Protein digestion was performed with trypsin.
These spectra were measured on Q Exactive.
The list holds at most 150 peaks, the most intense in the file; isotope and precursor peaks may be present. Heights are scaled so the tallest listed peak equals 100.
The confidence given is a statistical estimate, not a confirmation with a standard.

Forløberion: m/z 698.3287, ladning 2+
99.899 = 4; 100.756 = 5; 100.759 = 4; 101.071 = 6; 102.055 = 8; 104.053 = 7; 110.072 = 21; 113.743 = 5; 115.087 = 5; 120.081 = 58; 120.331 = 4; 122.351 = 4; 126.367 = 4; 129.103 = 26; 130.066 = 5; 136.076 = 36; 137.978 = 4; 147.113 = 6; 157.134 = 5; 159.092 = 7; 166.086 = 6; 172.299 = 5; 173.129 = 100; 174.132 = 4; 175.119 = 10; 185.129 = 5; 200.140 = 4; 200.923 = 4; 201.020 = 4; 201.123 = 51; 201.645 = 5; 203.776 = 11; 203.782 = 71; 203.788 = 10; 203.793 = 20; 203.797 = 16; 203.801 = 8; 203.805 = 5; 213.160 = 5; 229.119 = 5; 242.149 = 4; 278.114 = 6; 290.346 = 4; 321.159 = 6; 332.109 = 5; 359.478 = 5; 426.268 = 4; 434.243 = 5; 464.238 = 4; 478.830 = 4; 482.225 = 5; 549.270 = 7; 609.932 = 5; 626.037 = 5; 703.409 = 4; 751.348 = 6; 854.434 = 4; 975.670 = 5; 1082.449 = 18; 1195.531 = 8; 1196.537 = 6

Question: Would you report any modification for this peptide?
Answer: No, none.

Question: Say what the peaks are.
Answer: 102.055 = E immonium, 104.053 = M immonium, 129.103 = y1-H2O, 147.113 = y1, 173.129 = a2, 174.132 = a2 isotope, 200.140 = y2-H2O, 201.123 = b2, 321.159 = y3, 332.109 = int. SDE, 434.243 = y4, 549.270 = y5, 751.348 = y7, 1082.449 = y10, 1195.531 = y11, 1196.537 = y11 isotope

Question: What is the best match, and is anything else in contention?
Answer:
- SILSDEMADLCAK (confident)